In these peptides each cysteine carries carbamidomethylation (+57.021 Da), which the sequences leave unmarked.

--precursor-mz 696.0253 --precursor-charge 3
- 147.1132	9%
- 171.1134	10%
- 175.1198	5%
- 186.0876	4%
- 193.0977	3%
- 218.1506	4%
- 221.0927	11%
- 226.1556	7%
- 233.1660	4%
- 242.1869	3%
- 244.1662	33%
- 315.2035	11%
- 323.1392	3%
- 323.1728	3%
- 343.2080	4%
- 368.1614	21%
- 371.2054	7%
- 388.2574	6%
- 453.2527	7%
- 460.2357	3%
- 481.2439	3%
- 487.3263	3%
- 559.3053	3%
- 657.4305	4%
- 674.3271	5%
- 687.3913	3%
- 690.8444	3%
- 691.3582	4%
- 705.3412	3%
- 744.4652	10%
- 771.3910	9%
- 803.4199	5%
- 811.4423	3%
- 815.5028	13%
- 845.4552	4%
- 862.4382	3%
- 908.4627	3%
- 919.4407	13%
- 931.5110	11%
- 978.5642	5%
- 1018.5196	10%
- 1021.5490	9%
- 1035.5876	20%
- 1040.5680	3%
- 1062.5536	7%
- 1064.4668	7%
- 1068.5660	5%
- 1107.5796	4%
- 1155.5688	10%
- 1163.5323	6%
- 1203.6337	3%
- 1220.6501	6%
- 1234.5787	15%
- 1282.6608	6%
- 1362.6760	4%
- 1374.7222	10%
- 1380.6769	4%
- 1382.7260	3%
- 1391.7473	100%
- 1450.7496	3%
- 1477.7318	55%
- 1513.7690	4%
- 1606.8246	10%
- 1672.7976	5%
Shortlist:
1. YGFIKPPQHVDVCMVAPK - 0.99
Elemental formula: C96H148N24O24S2; Calculated mass: 2085.0540 Da; Intensity explained: 45%; Bonds covered: 15 of 17; Protein match: Ketol-acid reductoisomerase (NADP(+)) (ilvC, A0ABY3YYL1); Measured neutral mass: 2085.054 Da; Order not fixed by the main ion series: Y1-G2, P7-Q8
Peak identities:
147.1132  y1+
244.1662  y2+
315.2035  y3+
705.3412  y6+
919.4407  y8+
1155.5688  y10+
1380.6769  y12+
690.8444  y12++
1477.7318  y13+
803.4199  y14++
221.0927  b2+
368.1614  b3+
481.2439  b4+
931.5110  b8+
1068.5660  b9+
1282.6608  b11+
771.3910  b13++
1672.7976  b14+
226.1556  y2-H2O+
1362.6760  y12-H2O+
193.0977  a2+
453.2527  a4+
1040.5680  a9+
171.1134  VA internal
242.1869  IK internal
323.1728  PPQ internal
674.3271  PPQHVD internal

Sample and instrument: Organism: Streptomyces rimosus subsp. rimosus. Conditions of this sample: material: cells. Enzymatic digestion was performed using trypsin. The instrument in this experiment was Q Exactive HF. Fragments with a clear isotope pattern were recalculated as singly charged ions.